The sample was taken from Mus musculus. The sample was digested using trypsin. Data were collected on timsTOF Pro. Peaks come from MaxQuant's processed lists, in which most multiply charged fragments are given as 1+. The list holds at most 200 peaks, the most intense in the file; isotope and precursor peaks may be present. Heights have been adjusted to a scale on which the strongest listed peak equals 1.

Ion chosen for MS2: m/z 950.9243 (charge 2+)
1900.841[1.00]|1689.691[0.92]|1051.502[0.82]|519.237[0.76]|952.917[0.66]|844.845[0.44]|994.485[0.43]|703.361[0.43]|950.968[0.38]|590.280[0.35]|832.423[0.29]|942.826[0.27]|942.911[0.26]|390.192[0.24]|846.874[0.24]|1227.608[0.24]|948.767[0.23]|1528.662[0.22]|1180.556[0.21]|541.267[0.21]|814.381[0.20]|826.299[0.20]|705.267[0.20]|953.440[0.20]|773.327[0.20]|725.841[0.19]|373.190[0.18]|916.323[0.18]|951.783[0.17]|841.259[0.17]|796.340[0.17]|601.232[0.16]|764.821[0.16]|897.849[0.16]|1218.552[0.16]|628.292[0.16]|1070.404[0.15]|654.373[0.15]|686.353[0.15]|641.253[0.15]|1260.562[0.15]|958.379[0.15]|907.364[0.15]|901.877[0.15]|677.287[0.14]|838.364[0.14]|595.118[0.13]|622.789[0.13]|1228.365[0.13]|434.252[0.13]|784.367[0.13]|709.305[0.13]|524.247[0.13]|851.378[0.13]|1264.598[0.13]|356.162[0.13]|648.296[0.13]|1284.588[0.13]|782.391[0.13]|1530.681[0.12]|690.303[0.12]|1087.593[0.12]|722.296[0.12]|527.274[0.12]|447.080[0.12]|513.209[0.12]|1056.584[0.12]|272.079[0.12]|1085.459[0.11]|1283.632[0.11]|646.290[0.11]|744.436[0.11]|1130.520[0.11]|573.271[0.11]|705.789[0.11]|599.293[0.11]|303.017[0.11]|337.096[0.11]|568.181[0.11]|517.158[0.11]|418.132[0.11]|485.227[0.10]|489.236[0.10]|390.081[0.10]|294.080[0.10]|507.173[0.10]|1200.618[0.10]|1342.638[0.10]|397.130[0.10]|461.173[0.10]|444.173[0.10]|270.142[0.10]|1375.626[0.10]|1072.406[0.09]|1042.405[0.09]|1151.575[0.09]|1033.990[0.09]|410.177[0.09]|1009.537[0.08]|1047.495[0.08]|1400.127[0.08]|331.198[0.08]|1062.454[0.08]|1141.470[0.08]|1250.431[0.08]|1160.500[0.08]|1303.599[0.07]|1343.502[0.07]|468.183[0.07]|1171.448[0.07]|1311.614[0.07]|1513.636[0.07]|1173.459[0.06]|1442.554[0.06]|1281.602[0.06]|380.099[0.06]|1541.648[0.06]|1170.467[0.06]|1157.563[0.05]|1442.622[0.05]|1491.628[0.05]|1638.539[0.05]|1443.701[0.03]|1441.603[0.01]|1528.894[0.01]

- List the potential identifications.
  VIC[+57.0215]SC[+57.0215]TEGYQLAEDQK
Estimated confidence: 0.99
Other candidates: none in contention

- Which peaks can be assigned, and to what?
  {"373.190": "b(3)", "390.192": "y(3)", "444.173": "AEDQ internal", "489.236": "y(8)-NH3 2+", "519.237": "y(4)", "590.280": "y(5)", "703.361": "y(6)", "764.821": "y(13) 2+", "814.381": "y(7)-NH3", "844.845": "y(14) 2+", "907.364": "b(8)", "994.485": "y(8)", "1051.502": "y(9)", "1180.556": "y(10)", "1281.602": "y(11)", "1441.603": "y(12)", "1528.662": "y(13)", "1900.841": "p"}

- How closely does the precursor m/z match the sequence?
  The theoretical value, m/z 950.9244, yields a relative error of -0.1 ppm.

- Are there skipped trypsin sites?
  No, none.

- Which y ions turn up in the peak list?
  y3, y4, y5, y6, y8, y9, y10, y11, y12, y13 and y14.